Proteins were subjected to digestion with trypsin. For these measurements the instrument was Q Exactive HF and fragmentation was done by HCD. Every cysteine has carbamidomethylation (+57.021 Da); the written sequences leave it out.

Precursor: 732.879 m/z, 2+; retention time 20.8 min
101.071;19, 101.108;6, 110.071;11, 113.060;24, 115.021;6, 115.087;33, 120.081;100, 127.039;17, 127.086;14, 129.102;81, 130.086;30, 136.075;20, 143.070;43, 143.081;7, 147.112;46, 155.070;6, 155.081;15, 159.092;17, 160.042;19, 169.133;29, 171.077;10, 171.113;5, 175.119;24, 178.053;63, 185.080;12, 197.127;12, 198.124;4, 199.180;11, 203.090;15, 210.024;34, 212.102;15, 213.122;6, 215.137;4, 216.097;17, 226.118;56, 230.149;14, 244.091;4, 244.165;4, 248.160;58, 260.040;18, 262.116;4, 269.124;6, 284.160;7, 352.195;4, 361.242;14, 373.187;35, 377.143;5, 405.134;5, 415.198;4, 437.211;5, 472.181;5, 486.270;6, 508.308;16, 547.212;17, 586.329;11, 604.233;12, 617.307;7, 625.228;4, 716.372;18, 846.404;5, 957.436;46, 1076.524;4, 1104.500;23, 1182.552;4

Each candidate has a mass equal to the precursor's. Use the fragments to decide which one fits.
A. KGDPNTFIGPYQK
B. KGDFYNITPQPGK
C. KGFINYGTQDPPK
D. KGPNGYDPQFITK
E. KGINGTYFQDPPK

Candidate D, KGPNGYDPQFITK.

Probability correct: 0.99
Peak labels: 147.112 = y1+ +K; 248.160 = y2+ +T; 361.242 = y3+ +I; 508.308 = y4+ +F; 617.307 = b6+; 415.198 = b8++ +DP; 957.436 = b9+ +Q; 1104.500 = b10+ +F; 129.102 = y1-H2O+; 130.086 = y1-NH3+; 230.149 = y2-H2O+; 437.211 = b5-NH3+; 101.108 = a1+; 269.124 = internal GPN; 373.187 = internal PQF; 486.270 = internal PQFI; 547.212 = internal PNGYD; 101.071 = imm Q; 120.081 = imm F; 136.075 = imm Y